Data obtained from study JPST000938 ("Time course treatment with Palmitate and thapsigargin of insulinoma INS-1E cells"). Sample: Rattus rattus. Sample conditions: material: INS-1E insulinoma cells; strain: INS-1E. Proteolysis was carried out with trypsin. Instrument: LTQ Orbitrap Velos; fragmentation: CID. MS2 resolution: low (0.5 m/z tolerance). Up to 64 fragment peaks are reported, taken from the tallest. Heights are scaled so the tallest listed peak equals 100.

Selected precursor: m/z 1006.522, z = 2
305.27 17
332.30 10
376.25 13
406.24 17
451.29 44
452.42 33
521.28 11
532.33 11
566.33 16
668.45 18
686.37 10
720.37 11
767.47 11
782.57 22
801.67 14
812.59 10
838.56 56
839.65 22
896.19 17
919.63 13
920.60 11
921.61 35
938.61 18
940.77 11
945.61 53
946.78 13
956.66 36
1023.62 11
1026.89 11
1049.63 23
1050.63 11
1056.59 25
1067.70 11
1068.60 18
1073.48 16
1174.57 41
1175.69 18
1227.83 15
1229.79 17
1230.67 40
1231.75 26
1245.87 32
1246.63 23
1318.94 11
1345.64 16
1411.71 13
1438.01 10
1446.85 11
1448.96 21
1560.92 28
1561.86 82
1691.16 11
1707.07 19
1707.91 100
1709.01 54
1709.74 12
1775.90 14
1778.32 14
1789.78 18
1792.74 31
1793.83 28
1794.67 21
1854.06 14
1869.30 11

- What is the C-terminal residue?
  Lysine (K)

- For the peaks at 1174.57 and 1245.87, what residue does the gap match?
  Gap of 71.30 observed, consistent with residue mass 71.04 for alanine (A).

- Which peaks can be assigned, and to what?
  451.29 is y1, 566.33 is y2, 668.45 is b3, 767.47 is b4, 782.57 is y4, 838.56 is b5, 839.65 is b5 M+1, 921.61 is b6-H2O, 945.61 is y5, 946.78 is y5 M+1, 1049.63 is b7-H2O, 1056.59 is y6-NH3, 1067.70 is b7, 1174.57 is y7, 1175.69 is y7 M+1, 1227.83 is y8-H2O, 1230.67 is b8, 1231.75 is b8 M+1, 1245.87 is y8, 1446.85 is b10, 1560.92 is y11, 1561.86 is b11

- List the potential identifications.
  [+304.2054]-FSEVATQYSEDK[+304.2054]
P(correct): 0.99

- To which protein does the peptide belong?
  Peptidyl-prolyl cis-trans isomerase (Pin4, A0ABK0LY56, Rattus norvegicus), residues 75 to 86.